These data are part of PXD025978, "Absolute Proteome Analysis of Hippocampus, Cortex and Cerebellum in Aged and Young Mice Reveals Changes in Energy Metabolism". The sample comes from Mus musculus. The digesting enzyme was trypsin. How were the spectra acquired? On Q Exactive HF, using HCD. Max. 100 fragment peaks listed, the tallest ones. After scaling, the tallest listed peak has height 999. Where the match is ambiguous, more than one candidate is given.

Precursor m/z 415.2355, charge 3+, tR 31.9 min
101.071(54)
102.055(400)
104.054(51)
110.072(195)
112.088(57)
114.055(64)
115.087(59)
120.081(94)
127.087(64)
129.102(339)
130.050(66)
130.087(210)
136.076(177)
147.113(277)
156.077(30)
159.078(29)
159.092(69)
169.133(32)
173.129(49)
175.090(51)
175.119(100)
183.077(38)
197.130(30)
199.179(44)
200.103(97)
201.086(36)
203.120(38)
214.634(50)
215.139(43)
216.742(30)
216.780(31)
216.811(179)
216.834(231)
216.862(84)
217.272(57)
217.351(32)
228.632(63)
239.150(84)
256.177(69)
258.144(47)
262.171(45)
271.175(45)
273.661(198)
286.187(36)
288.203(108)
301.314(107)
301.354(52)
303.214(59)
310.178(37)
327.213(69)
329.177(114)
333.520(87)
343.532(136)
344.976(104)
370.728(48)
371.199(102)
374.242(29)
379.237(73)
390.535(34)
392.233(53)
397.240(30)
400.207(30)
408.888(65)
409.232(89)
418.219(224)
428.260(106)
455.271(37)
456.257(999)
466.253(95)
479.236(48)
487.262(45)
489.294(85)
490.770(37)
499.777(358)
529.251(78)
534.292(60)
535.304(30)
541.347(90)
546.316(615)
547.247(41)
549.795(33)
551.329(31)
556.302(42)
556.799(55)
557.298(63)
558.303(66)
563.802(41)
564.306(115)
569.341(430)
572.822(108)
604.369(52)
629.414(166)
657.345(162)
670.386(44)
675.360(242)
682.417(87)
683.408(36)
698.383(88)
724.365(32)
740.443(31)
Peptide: VRAELEGWRK
Probability correct: 0.99
Theoretical neutral mass: 1242.6833 Da
Precursor mass error: +1.1 ppm
Backbone bonds with an ion: 8 of 9
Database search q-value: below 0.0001
Source protein: Sarcolemmal membrane-associated protein (Slmap, Q3URD3)
Residues: 629-638
Species: Mus musculus
Stretches of unproven order: V1-R2
Assignments:
147.113  y(1) +K
303.214  y(2) +R
489.294  y(3) +W
546.316  y(4) +G
273.661  y(4)++
675.360  y(5) +E
256.177  b(2) +VR
327.213  b(3) +A
456.257  b(4) +E
228.632  b(4)++
569.341  b(5) +L
698.383  b(6) +E
129.102  y(1)-H2O
130.087  y(1)-NH3
286.187  y(2)-NH3
657.345  y(5)-H2O
329.177  y(5)-H2O++
564.306  y(9)-NH3++
239.150  b(2)-NH3
120.081  b(2)-NH3++
551.329  b(5)-H2O
428.260  a(4)
541.347  a(5)
670.386  a(6)
409.232  precursor-H2O+++
183.077  int. AE-H2O
201.086  int. AE
400.207  int. GWR
529.251  int. EGWR
102.055  imm E
112.088  imm R-NH3
159.092  imm W